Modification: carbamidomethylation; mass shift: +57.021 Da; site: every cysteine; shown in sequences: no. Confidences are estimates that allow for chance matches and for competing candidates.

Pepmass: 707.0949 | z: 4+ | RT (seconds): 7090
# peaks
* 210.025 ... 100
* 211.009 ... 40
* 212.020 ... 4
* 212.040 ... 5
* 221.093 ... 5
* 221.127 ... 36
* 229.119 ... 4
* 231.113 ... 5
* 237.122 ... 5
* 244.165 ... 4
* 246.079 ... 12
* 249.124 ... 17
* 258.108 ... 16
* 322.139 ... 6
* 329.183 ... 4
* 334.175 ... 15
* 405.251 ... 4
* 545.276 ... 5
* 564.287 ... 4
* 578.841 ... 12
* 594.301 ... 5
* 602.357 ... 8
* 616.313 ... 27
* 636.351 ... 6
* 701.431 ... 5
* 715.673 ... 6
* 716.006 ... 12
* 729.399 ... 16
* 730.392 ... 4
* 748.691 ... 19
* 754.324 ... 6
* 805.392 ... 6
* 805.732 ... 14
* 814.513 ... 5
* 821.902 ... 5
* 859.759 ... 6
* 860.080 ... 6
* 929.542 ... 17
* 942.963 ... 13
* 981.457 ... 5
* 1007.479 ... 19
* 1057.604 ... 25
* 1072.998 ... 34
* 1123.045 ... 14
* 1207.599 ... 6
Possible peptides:
  FTYGLVMEEITTRDESSHIAANGQR, fairly high
Formula: C120H189N35O42S
Calculated mass: 2824.3450 Da
Mass error: +1.9 ppm
Explained intensity: 46%
Bond coverage: 10 of 24
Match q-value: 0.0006
Measured neutral mass: 2824.350 Da
What each peak is:
a2: 221.127
b2-H2O: 231.113
b2: 249.124
int. TYG: 322.139
int. YGL: 334.175
y5: 545.276
b5-H2O: 564.287
y6: 616.313
y19^3+: 715.673
y19^3+ isotope: 716.006
y7: 729.399
y20^3+: 748.691
y22^3+: 805.392
y22^3+ isotope: 805.732
y15^2+: 821.902
y23^3+: 859.759
y17^2+: 942.963
y18^2+: 1007.479
y19^2+: 1072.998
y22^2+: 1207.599

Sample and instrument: The sample was taken from Arabidopsis thaliana. Flower buds lysed in Tris/NaCl/Triton buffer; anti-GFP (or anti-HA control) magnetic microbead IP on MACS columns; on-bead elution, trypsin digestion; nanoLC-MS/MS on EASY-nLC 1000 with Q Exactive Plus. Recorded for this sample: strain: Col-0; material: flower buds. Digested with trypsin.